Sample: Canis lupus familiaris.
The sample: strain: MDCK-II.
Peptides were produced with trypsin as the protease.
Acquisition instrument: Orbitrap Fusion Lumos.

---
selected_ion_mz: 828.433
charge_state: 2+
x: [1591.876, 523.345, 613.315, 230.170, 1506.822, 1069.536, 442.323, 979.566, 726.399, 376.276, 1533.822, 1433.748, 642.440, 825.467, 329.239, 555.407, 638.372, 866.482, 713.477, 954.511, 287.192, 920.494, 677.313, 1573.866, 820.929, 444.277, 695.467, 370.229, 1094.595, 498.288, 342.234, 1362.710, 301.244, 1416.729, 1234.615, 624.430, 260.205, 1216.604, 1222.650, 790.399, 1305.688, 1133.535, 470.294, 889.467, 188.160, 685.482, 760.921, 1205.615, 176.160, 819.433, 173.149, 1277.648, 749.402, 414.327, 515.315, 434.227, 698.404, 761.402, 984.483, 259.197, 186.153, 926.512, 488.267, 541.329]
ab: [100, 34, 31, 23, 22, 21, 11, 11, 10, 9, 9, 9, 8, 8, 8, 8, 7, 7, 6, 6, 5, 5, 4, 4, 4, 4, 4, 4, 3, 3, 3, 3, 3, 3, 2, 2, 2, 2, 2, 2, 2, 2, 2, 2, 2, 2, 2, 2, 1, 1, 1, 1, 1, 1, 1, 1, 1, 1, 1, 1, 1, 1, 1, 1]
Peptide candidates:
1) (tmt)-GM(ox)QDLVEDFK(tmt): good, 90%
Theoretical neutral mass: 1654.8642 Da
Bond coverage: 9 of 9
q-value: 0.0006
From protein: Keratin, type II cytoskeletal 6A (KRT6A, P02538)
Protein positions: 241-250
Species: Homo sapiens
Measured neutral mass: 1654.851 Da
What each peak is: y1 at 376.28, y2 at 523.35, y3 at 638.37, y5 at 866.48, y6 at 979.57, y7 at 1094.60, y8 at 1222.65, b1 at 287.19, b2 at 434.23, b4 at 677.31, b5 at 790.40, b6 at 889.47, b8 at 1133.54, y4-H2O at 749.40, y8-NH3 at 1205.62, y9-CH4SO at 1305.69, b2-CH4SO at 370.23, b3-CH4SO at 498.29, b4-CH4SO at 613.32, b5-CH4SO at 726.40, b6-CH4SO at 825.47, b7-CH4SO at 954.51, b8-CH4SO at 1069.54, b9-CH4SO at 1216.60, a1 at 259.20, parent-H2O^2+ at 819.43, intact tag at 230.17